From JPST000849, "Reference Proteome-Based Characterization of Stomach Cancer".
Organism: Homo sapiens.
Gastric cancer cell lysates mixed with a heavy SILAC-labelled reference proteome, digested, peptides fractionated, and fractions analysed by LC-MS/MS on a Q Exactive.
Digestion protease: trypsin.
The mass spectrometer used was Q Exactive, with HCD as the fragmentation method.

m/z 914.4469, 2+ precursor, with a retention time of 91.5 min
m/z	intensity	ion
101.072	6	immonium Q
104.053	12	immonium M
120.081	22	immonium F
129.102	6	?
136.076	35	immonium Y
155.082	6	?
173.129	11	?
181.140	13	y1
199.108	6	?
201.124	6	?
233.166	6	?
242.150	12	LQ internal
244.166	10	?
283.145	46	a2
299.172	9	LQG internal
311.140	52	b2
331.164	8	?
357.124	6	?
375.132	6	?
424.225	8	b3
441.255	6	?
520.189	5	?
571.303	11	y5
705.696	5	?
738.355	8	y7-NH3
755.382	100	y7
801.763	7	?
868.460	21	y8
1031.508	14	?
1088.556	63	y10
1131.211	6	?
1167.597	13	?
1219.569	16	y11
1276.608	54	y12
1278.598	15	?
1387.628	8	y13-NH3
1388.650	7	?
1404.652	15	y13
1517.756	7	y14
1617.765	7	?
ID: YFLQGMGYIPSASMTR(+6)
Match confidence: 99%
Formula: C76[13C]6H124N20O23S2
Calculated monoisotopic mass: 1826.8791 Da
Precursor error: +0.1 ppm
Matched intensity: 76%
Cleavages seen: 9 of 15
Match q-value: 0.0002
Taxon: Homo sapiens
Measured neutral mass: 1826.879 Da